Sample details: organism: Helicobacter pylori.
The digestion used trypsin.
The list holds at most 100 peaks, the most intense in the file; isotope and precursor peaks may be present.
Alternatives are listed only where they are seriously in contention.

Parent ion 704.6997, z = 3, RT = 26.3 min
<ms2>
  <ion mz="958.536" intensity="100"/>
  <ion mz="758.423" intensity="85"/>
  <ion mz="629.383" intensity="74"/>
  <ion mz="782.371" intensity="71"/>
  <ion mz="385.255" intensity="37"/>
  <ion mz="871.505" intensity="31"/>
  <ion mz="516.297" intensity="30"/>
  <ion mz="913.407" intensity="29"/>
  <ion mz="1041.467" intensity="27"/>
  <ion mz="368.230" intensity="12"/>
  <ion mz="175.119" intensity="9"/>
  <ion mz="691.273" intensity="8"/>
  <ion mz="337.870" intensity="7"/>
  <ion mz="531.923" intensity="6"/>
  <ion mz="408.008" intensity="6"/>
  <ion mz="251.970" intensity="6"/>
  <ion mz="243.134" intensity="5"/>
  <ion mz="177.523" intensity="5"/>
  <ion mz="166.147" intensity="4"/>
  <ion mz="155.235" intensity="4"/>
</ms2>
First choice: SSHLDEIMQLSLELMPLR
Est. probability: 0.50
Competing matches: SSHLDELMQLSLELMPLR (confidence 0.50)
Fragment ions for the leading candidate:
| m/z | ion |
|---|---|
| 175.119 | y1+ |
| 243.134 | int(EI) |
| 368.230 | y3-NH3+ |
| 385.255 | y3+ |
| 516.297 | y4+ |
| 629.383 | y5+ |
| 758.423 | y6+ |
| 782.371 | b7+ |
| 871.505 | y7+ |
| 913.407 | b8+ |
| 958.536 | y8+ |
| 1041.467 | b9+ |